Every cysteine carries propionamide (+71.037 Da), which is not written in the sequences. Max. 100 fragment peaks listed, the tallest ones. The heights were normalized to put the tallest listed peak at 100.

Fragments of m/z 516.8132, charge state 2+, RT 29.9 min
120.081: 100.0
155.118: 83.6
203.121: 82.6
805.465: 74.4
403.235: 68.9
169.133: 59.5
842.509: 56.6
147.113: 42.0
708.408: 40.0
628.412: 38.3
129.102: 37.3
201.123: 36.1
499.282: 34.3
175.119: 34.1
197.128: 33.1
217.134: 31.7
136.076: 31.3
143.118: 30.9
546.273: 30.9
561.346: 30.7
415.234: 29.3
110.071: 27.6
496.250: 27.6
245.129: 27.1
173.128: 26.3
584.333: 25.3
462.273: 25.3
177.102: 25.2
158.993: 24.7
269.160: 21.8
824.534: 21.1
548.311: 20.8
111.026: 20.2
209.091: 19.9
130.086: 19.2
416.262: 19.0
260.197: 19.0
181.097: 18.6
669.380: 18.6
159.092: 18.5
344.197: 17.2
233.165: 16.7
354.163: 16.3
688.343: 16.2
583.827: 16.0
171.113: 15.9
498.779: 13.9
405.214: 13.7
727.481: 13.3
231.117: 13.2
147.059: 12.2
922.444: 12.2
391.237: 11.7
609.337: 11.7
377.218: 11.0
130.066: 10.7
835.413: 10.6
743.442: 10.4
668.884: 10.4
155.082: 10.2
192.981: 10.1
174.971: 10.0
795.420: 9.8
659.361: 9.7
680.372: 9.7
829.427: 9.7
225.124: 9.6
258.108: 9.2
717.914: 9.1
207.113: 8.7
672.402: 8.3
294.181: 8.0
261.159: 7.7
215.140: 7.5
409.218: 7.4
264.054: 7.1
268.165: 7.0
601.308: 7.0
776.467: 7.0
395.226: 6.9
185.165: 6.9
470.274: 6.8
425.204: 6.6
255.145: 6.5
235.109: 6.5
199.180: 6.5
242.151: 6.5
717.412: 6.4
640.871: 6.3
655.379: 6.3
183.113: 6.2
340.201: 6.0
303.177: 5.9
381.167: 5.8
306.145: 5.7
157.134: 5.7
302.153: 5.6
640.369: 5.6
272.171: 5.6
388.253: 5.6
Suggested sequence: [-17.0265]-QPPVIVLQR
Assignment confidence: 90%
PTMs: cyclisation to pyroglutamate on the N-terminus
Theoretical neutral mass: 1031.6128 Da
Matched intensity: 10%
Cleavages seen: 6 of 8
Organism: Mus musculus
Order not shown by the fragments: Q1-P2, I5-V6
Fragment assignments: 175.119 -> y1 | 303.177 -> y2 | 416.262 -> y3 | 628.412 -> y5 | 727.481 -> y6 | 824.534 -> y7 | 209.091 -> b2 | 306.145 -> b3 | 405.214 -> b4 | 181.097 -> a2 | 377.218 -> a4

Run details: Organism of origin: Mus musculus. Sample conditions: strain: C2C12A2 myoblast subclone; material: small extracellular vesicles (exosomes) from culture supernatant; extract: ultracentrifugation exosome pellet, SDS-PAGE in-gel trypsin digest. Cleavage enzyme: trypsin. Peptides were fragmented with HCD and the spectra were recorded on Orbitrap Exploris 240.